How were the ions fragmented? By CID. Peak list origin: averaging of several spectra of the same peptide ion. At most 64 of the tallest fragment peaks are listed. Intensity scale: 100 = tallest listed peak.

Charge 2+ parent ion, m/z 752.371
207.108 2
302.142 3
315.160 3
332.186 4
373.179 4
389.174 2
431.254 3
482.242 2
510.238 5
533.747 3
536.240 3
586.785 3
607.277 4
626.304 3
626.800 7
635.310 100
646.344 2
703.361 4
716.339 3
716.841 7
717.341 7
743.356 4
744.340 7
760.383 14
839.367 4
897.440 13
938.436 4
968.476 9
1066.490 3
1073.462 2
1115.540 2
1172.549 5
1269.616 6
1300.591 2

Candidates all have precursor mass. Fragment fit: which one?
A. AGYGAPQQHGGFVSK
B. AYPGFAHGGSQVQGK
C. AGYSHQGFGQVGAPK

B

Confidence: very strong
Peak assignments: {"207.108": "a(2)", "302.142": "int. PGF", "315.160": "y(3)-NH3", "332.186": "y(3)", "373.179": "int. PGFA", "389.174": "b(4)", "431.254": "y(4)", "510.238": "int. PGFAH", "536.240": "b(5)", "607.277": "b(6)", "626.304": "y(13)-H2O(2+)", "626.800": "y(13)-NH3(2+)", "635.310": "y(13)(2+)", "646.344": "y(6)", "703.361": "y(7)", "716.339": "a(7)", "716.841": "y(14)(2+)", "717.341": "y(14)(2+)+i", "743.356": "precursor-H2O(2+)", "744.340": "b(7)", "760.383": "y(8)", "897.440": "y(9)", "968.476": "y(10)", "1073.462": "b(11)", "1115.540": "y(11)", "1269.616": "y(13)", "1300.591": "b(13)"}